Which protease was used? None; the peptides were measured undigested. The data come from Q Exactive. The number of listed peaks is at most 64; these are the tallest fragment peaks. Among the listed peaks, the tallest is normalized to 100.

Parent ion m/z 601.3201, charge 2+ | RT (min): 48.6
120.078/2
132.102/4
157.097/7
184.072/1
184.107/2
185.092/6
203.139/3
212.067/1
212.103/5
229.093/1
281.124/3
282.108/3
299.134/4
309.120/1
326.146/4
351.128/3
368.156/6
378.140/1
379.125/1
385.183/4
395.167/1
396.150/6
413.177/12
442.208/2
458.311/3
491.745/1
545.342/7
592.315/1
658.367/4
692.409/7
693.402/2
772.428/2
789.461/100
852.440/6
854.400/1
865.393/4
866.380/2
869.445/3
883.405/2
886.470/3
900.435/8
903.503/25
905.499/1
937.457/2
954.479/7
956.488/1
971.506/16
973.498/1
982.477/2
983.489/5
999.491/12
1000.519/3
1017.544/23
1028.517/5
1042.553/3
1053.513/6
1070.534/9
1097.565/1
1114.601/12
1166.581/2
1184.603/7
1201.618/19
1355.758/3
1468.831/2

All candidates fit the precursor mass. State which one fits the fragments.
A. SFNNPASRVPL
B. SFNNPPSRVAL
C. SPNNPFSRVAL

Option C. Count the b and y ions that match: 4 for A, 8 for B and 15 for C.

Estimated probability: 99%
Identified fragments: y7 = 789.461, y8 = 903.503, y9 = 1017.544, a9 = 971.506, b4 = 413.177, b9 = 999.491, y10 = 1114.601, b10 = 1070.534, b8 = 900.435, y6 = 692.409, y5 = 545.342, a2 = 157.097, b2 = 185.092, b4-NH3 = 396.150, b10-NH3 = 1053.513, int PN = 212.103, a4 = 385.183, int PNN = 326.146, y1 = 132.102, int PFSRVA = 658.367, b3 = 299.134, y2 = 203.139, b3-H2O = 281.124, b3-NH3 = 282.108, y8-NH3 = 886.470, y9-NH3 = 1000.519, y4 = 458.311, immonium F = 120.078, y7-NH3 = 772.428, b8-NH3 2+ = 442.208, b9-NH3 = 982.477, b8-NH3 = 883.405, int PN-CO = 184.107, int NN = 229.093, y10-NH3 = 1097.565, b9-NH3 2+ = 491.745, precursor-H2O 2+ = 592.315, b4-H2O = 395.167